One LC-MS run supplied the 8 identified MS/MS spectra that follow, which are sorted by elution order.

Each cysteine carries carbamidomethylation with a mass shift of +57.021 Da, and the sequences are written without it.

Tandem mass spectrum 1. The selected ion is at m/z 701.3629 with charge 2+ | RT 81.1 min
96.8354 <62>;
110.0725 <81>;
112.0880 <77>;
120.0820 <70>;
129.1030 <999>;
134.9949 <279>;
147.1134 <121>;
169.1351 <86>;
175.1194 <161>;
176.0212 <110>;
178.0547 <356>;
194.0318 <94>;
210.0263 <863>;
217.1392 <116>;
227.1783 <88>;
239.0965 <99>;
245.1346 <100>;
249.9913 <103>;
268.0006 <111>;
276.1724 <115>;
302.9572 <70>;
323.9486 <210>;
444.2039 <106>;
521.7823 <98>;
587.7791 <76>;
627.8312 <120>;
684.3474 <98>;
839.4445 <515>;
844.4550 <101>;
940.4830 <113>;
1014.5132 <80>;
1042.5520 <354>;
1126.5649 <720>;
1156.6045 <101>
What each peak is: 175.1194 = y1 +R, 839.4445 = y7, 940.4830 = y8 +T, 1126.5649 = y10 +GE, 627.8312 = y11++ +K, 276.1724 = b2 +FK, 112.0880 = R-NH3 immonium, 120.0820 = F immonium
Candidate peptides:
* FKGETPGFIYSR [highly likely, 90%]
PTMs: none
Calculated mass: 1400.7089 Da
Share of listed intensity explained: 28%
Bond coverage: 5 of 11
Order taken from the database: G3-E4, P6-S11

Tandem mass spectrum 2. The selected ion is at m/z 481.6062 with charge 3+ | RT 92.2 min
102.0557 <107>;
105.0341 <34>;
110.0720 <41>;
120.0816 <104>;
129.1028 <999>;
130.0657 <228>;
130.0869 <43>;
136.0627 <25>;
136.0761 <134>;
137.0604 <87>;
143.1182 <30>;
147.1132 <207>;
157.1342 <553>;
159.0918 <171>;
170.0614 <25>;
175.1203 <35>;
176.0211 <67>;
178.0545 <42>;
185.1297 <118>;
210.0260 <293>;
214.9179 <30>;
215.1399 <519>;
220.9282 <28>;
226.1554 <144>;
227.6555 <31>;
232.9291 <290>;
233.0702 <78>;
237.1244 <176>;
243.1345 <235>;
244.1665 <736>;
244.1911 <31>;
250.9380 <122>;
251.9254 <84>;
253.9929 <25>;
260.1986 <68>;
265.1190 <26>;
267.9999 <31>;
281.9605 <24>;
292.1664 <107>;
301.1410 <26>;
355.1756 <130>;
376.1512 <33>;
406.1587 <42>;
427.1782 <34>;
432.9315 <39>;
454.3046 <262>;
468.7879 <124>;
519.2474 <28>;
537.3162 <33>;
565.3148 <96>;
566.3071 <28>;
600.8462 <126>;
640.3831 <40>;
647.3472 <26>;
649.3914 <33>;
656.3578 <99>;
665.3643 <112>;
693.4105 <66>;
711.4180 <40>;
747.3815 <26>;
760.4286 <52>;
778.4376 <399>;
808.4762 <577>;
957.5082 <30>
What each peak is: 147.1132 = y1 +K, 244.1665 = y2 +P, 454.3046 = y4 +PL, 227.6555 = y4++, 640.3831 = y5 +W, 711.4180 = y6 +A, 808.4762 = y7 +P, 468.7879 = y8++ +K, 600.8462 = y10++ +TY, 665.3643 = y11++ +E, 243.1345 = b2 +LE, 129.1028 = y1-H2O, 130.0869 = y1-NH3, 226.1554 = y2-H2O, 656.3578 = y11-H2O++, 215.1399 = a2, 237.1244 = internal-TY-CO, 265.1190 = internal-TY, 292.1664 = internal-YK, 355.1756 = internal-PAW, 565.3148 = internal-PAWPL, 102.0557 = E immonium, 136.0761 = Y immonium, 159.0918 = W immonium
Candidate peptides:
* LETYKPAWPLPK [almost certain, 99%]
PTMs: none
Calculated mass: 1441.7969 Da
Share of listed intensity explained: 61%
Bond coverage: 9 of 11
Order taken from the database: T3-Y4, P9-L10

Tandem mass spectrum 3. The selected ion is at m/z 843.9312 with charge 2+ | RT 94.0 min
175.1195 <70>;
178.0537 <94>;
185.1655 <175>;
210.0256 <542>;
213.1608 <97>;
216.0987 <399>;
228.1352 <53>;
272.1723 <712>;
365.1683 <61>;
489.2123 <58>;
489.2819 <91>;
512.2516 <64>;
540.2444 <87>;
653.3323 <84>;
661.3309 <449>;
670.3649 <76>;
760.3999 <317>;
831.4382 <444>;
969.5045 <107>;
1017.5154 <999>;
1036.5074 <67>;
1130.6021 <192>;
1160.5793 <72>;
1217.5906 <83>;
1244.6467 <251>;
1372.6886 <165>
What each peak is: 175.1195 = y1 +R, 489.2819 = y4 +VTN, 661.3309 = y6 +GD, 760.3999 = y7 +V, 831.4382 = y8 +A, 1017.5154 = y9 +W, 1130.6021 = y10 +I, 1244.6467 = y11 +N, 216.0987 = b2 +TN, 540.2444 = b5-NH3, 653.3323 = b6-NH3, 228.1352 = internal-VQ
Candidate peptides:
* TNVQNIWAVGDVTNR [almost certain, 99%]
PTMs: none
Calculated mass: 1685.8485 Da
Share of listed intensity explained: 59%
Bond coverage: 9 of 14
Order taken from the database: T1-N2, V3-Q4, G10-D11, V12-N14

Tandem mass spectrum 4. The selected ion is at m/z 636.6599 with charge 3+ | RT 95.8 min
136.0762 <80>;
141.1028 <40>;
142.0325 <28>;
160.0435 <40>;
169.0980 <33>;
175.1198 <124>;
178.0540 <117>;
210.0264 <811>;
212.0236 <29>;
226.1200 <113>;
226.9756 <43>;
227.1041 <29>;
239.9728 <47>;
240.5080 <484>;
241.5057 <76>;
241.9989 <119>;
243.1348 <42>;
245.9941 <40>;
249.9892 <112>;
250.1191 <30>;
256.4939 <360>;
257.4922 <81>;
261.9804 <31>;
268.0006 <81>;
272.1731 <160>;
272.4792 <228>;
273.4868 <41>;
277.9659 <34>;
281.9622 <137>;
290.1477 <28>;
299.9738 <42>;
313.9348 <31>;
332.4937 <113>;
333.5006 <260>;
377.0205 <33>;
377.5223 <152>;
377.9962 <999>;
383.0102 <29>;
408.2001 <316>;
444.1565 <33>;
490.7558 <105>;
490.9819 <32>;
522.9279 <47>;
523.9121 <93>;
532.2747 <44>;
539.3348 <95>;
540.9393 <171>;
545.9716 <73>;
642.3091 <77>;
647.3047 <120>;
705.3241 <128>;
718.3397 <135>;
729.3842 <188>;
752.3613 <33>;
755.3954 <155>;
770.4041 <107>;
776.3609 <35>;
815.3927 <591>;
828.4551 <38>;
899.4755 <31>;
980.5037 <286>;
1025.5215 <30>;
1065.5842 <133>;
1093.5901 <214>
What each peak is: 175.1198 = y1 +R, 290.1477 = y2 +D, 532.2747 = y4 +IE, 647.3047 = y5 +D, 718.3397 = y6 +A, 815.3927 = y7 +P, 408.2001 = y7++, 642.3091 = b5, 755.3954 = b6 +I, 980.5037 = b9 +PAG, 490.7558 = b9++, 1093.5901 = b10 +L, 226.1200 = internal-PAG
Candidate peptides:
* MQRPEIPAGLPADIEDR [almost certain, 99%]
PTMs: none
Calculated mass: 1906.9571 Da
Share of listed intensity explained: 27%
Bond coverage: 9 of 16
Order taken from the database: M1-E5, P7-G9, I14-E15

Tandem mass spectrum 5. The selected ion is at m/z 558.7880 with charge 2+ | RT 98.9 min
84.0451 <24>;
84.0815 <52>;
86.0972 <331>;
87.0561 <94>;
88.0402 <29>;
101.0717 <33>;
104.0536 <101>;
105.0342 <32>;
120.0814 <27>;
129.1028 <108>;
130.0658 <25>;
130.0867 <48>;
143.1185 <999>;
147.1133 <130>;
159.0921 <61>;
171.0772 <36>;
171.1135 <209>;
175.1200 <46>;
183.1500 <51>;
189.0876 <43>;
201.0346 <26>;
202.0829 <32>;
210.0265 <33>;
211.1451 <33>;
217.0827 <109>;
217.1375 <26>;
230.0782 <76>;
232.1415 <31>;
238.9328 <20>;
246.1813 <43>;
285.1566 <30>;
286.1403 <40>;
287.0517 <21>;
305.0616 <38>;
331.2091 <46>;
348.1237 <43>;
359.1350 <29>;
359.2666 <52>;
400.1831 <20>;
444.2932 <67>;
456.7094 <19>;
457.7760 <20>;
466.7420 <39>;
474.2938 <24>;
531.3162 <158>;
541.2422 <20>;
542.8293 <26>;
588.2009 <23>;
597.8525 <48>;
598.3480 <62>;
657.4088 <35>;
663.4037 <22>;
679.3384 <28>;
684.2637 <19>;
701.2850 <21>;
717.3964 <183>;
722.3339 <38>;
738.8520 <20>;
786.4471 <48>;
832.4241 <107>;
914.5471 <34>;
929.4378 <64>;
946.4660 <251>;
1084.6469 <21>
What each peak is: 147.1133 = y1 +K, 246.1813 = y2 +V, 359.2666 = y3 +L, 474.2938 = y4 +D, 531.3162 = y5 +G, 717.3964 = y6 +W, 832.4241 = y7 +D, 946.4660 = y8 +N, 171.1135 = b2 +GI, 285.1566 = b3 +N, 400.1831 = b4 +D, 129.1028 = y1-H2O, 130.0867 = y1-NH3, 929.4378 = y8-NH3, 143.1185 = a2, 202.0829 = internal-ND-CO, 230.0782 = internal-ND, 286.1403 = internal-GDL, 359.1350 = internal-DWG, 84.0815 = K-NH3 immonium, 86.0972 = L/I immonium, 87.0561 = N immonium, 88.0402 = D immonium, 159.0921 = W immonium
Candidate peptides:
* GINDWGDLVK [almost certain, 99%]
PTMs: none
Calculated mass: 1115.5611 Da
Share of listed intensity explained: 69%
Bond coverage: 8 of 9
Order taken from the database: G1-I2
Apparently also in the isolation window: TDMLQGLKENVIVGR, charge 3, m/z 558.31; its peaks: 175.1200 = y1, 217.0827 = b2, 232.1415 = y2, 331.2091 = y3, 348.1237 = b3, 444.2932 = y4, 657.4088 = y6, 786.4471 = y7, 914.5471 = y8, 1084.6469 = y10

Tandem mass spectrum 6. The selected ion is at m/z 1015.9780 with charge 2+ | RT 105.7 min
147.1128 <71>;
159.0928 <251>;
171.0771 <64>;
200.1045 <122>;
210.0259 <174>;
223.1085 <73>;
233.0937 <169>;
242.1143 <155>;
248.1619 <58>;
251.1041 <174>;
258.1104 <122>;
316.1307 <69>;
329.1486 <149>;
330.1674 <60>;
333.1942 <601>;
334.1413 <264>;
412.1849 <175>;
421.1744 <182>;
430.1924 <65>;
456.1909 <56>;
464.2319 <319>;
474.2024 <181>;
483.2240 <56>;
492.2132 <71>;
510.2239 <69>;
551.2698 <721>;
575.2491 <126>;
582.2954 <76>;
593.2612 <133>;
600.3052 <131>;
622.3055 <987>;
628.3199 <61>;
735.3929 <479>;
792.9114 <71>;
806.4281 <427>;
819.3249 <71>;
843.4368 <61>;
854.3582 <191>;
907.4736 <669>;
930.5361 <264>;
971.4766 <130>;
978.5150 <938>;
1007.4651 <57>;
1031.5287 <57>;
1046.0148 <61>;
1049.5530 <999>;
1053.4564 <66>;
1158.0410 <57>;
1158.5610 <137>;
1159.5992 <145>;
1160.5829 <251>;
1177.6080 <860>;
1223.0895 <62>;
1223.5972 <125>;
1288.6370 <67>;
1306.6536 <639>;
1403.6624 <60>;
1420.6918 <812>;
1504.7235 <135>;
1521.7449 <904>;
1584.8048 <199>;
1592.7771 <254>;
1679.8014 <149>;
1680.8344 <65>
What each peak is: 147.1128 = y1 +K, 333.1942 = y2 +W, 464.2319 = y3 +M, 551.2698 = y4 +S, 622.3055 = y5 +A, 735.3929 = y6 +I, 806.4281 = y7 +A, 907.4736 = y8 +T, 978.5150 = y9 +A, 1049.5530 = y10 +A, 1177.6080 = y11 +Q, 1306.6536 = y12 +E, 1420.6918 = y13 +N, 1521.7449 = y14 +T, 1592.7771 = y15 +A, 1679.8014 = y16 +S, 251.1041 = b2 +YS, 510.2239 = b5 +TSA, 854.3582 = b8 +TNE, 1053.4564 = b10 +QA, 1031.5287 = y10-H2O, 1159.5992 = y11-H2O, 1160.5829 = y11-NH3, 1288.6370 = y12-H2O, 1403.6624 = y13-NH3, 1504.7235 = y14-NH3, 233.0937 = b2-H2O, 334.1413 = b3-H2O, 421.1744 = b4-H2O, 492.2132 = b5-H2O, 593.2612 = b6-H2O, 223.1085 = a2, 1007.4651 = precursor-NH3++, 258.1104 = internal-EQ, 329.1486 = internal-EQA, 159.0928 = W immonium
Candidate peptides:
* YSTSATNEQAATAIASMWK [almost certain, 99%]
PTMs: none
Calculated mass: 2029.9415 Da
Share of listed intensity explained: 81%
Bond coverage: 17 of 18
Order taken from the database: Y1-S2
Apparently also in the isolation window: AAGATEVIQNMTGDTPAAWNDPTKGGEITK, charge 3, m/z 1015.49; its peaks: 200.1045 = b3, 248.1619 = y2, 600.3052 = b7, 930.5361 = y9, 1584.8048 = y15

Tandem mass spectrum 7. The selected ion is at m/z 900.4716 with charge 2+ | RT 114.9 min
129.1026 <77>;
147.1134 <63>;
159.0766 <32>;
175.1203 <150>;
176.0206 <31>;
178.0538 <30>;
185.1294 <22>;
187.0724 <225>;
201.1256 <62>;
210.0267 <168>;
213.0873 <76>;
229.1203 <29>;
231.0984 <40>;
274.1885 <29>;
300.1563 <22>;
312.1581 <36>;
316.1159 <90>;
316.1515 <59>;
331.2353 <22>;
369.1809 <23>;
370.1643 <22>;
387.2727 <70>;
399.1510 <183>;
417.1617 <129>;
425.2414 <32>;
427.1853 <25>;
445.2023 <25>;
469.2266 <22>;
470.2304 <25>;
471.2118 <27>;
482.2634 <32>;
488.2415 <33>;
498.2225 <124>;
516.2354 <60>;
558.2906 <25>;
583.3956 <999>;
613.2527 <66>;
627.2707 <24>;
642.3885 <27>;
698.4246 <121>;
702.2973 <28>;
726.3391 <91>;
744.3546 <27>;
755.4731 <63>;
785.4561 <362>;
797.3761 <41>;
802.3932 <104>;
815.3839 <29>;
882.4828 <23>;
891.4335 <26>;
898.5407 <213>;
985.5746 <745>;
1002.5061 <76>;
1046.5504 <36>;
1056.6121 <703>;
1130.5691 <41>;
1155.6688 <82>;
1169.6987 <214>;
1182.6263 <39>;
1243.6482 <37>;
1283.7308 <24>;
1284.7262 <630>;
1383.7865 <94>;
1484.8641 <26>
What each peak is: 175.1203 = y1 +R, 274.1885 = y2 +V, 387.2727 = y3 +L, 583.3956 = y5 +PV, 698.4246 = y6 +D, 785.4561 = y7 +S, 898.5407 = y8 +L, 985.5746 = y9 +S, 1056.6121 = y10 +A, 1169.6987 = y11 +L, 1284.7262 = y12 +D, 1383.7865 = y13 +V, 187.0724 = b2 +GE, 316.1159 = b3 +E, 417.1617 = b4 +T, 516.2354 = b5 +V, 815.3839 = b8 +DLA, 399.1510 = b4-H2O, 498.2225 = b5-H2O, 613.2527 = b6-H2O, 726.3391 = b7-H2O, 797.3761 = b8-H2O, 159.0766 = a2, 488.2415 = a5, 185.1294 = internal-LA, 201.1256 = internal-TV, 213.0873 = internal-DP, 229.1203 = internal-DL, 231.0984 = internal-ET, 300.1563 = internal-DLA, 312.1581 = internal-DPV, 316.1515 = internal-TVD, 425.2414 = internal-DPVL
Candidate peptides:
* GEETVDLASLSDPVLVR [almost certain, 99%]
PTMs: none
Calculated mass: 1798.9313 Da
Share of listed intensity explained: 82%
Bond coverage: 14 of 16
Order taken from the database: G1-E2, P13-V14

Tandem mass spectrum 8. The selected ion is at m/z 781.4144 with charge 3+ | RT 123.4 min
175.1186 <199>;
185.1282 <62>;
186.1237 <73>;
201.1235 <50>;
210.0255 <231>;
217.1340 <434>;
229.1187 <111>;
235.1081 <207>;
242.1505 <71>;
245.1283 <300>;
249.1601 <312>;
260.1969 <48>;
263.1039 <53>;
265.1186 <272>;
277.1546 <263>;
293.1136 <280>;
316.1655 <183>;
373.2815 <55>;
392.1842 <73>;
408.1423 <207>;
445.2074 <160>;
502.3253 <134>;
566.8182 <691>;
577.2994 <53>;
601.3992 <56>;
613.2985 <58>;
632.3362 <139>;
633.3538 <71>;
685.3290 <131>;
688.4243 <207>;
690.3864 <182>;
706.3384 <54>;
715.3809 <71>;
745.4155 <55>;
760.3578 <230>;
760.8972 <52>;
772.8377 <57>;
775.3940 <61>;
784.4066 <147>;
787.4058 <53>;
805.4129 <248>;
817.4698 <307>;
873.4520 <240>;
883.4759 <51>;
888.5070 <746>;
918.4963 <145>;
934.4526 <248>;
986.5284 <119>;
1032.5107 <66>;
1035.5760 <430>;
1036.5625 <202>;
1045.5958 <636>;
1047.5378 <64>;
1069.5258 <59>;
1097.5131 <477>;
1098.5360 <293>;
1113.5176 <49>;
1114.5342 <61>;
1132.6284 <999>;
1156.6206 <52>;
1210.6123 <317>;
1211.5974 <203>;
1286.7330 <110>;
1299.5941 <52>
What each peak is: 260.1969 = y2 +IK, 373.2815 = y3 +L, 502.3253 = y4 +E, 601.3992 = y5 +V, 688.4243 = y6 +S, 817.4698 = y7 +E, 888.5070 = y8 +A, 1035.5760 = y9 +F, 1132.6284 = y10 +P, 566.8182 = y10++, 293.1136 = b2 +YE, 408.1423 = b3 +D, 706.3384 = b6 +LGK, 805.4129 = b7 +V, 934.4526 = b8 +E, 1097.5131 = b9 +Y, 1210.6123 = b10 +L, 760.8972 = y13-NH3++, 787.4058 = b7-H2O, 265.1186 = a2, 1069.5258 = a9, 186.1237 = internal-GK, 201.1235 = internal-DL-CO, 217.1340 = internal-PF-CO, 229.1187 = internal-DL, 245.1283 = internal-PF, 249.1601 = internal-YL-CO, 277.1546 = internal-YL, 316.1655 = internal-PFA, 392.1842 = internal-VEY, 445.2074 = internal-PFAE
Candidate peptides:
* YEDLGKVEYLPFAESVELIK [almost certain, 99%]
PTMs: none
Calculated mass: 2341.2093 Da
Share of listed intensity explained: 64%
Bond coverage: 15 of 19
Order taken from the database: Y1-E2, L4-K6, I19-K20

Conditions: The protease here was trypsin. Spectrometer: Q Exactive.